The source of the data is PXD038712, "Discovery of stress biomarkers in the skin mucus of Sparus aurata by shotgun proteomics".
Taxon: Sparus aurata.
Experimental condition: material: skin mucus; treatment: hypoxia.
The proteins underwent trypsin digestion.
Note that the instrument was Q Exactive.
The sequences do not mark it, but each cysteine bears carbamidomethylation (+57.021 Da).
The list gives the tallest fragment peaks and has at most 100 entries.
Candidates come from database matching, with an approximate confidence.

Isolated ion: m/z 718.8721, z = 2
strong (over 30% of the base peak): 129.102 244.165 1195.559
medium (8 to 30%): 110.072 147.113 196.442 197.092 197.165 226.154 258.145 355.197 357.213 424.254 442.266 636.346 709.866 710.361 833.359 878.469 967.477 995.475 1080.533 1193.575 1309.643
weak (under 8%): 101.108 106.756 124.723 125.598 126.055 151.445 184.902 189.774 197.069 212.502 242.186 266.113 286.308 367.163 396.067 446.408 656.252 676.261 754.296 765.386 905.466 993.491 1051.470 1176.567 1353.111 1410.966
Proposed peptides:
#1 KIDSDLEGHPTPK, 99%
Modifications: none; Molecular formula: C62H101N17O22; Precursor error: -0.7 ppm; Share of listed intensity explained: 68%; Bond coverage: 9 of 12; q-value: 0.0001; Protein match: Transketolase (TKTL2, A0A671USA3); Residues: 107-119; Species: Sparus aurata; Precursor neutral mass: 1435.730 Da; Residues the ladder does not order: K1-I2, G8-H9, P10-T11
Identified fragments: 101.108 = a(1), 110.072 = imm(H), 129.102 = y(1)-H2O, 147.113 = y(1), 226.154 = y(2)-H2O, 242.186 = b(2), 244.165 = y(2), 357.213 = b(3), 424.254 = y(4)-H2O, 442.266 = y(4), 636.346 = y(6), 709.866 = parent-H2O++, 710.361 = parent-NH3++, 765.386 = y(7), 878.469 = y(8), 967.477 = a(9), 993.491 = y(9), 995.475 = b(9), 1080.533 = y(10), 1176.567 = b(11)-NH3, 1193.575 = b(11), 1195.559 = y(11)